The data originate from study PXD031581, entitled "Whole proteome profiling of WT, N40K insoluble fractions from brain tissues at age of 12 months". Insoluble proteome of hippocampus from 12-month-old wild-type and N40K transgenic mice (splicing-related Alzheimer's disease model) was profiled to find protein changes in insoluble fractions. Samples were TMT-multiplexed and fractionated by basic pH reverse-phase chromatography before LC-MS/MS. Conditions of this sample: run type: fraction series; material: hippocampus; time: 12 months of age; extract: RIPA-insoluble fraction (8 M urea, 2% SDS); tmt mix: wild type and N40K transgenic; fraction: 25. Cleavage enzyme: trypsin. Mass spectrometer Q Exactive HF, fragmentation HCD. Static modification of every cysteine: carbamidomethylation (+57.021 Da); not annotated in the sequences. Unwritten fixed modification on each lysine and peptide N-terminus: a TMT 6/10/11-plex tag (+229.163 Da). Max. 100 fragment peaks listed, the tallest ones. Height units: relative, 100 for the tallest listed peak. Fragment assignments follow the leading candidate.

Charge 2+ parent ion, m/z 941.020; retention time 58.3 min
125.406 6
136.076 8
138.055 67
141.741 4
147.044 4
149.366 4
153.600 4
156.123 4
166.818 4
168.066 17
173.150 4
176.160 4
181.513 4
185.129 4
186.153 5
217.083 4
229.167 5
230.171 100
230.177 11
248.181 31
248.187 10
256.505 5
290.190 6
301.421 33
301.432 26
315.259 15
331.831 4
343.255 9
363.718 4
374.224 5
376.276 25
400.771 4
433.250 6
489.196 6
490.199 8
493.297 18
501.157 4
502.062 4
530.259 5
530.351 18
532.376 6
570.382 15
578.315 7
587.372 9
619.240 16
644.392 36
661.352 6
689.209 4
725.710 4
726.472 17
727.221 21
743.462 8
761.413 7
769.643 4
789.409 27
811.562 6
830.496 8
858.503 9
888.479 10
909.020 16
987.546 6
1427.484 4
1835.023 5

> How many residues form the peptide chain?
Its length is 15 residues.

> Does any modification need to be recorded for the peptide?
Yes, the following: oxidation on M5.

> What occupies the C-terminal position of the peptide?
Lysine (K)

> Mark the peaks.
376.28 y_1, 530.35 y_3, 587.37 y_4, 644.39 y_5, 743.46 y_6, 830.50 y_7, 374.22 b_2, 578.32 b_4, 789.41 y_14-NH3(2+), 661.35 b_5-CH4SO, 888.48 b_7-CH4SO, 987.55 b_8-CH4SO, 493.30 a_3, 909.02 prec-CH4SO(2+), 230.17 intact tag

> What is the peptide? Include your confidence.
GSFGM[Oxidation]QVVSVGGPGK, 99%

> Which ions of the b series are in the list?
b2 and b4.

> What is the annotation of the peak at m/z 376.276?
The peak at m/z 376.276 is assigned to y_1, which represents the last residue (K), charge 1+.

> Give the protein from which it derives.
Constitutive coactivator of PPAR-gamma-like protein 2 (Fam120c, Q8C3F2), residues 973 to 987.